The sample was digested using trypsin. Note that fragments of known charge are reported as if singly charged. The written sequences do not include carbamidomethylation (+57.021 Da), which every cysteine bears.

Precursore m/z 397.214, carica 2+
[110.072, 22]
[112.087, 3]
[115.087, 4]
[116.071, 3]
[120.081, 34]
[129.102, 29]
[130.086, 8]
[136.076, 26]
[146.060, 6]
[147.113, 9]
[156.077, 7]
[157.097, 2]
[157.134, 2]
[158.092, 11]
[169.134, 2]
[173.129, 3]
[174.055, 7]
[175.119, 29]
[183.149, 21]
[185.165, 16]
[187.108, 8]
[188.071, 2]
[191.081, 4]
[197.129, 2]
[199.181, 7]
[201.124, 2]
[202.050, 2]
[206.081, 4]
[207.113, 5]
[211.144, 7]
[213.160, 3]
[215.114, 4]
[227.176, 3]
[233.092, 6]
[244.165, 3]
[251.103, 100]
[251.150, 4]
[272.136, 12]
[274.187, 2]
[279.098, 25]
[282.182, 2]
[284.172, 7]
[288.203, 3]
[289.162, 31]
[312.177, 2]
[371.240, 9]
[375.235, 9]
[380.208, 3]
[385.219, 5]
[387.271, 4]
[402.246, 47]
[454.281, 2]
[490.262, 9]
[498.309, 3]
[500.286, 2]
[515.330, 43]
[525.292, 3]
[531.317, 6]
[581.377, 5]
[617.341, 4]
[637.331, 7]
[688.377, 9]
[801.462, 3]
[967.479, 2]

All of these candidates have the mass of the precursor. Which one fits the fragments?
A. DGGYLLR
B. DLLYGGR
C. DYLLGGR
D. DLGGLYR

Choice C (DYLLGGR).

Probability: 95%
Peaks accounted for:
112.087: immonium R-NH3
136.076: immonium Y
158.092: y1-NH3+
175.119: y1+
199.181: int(LL-CO)
215.114: y2-NH3+
227.176: int(LL)
251.103: a2+
272.136: y3-NH3+
279.098: b2+
289.162: y3+
385.219: y4-NH3+
402.246: y4+
498.309: y5-NH3+
515.330: y5+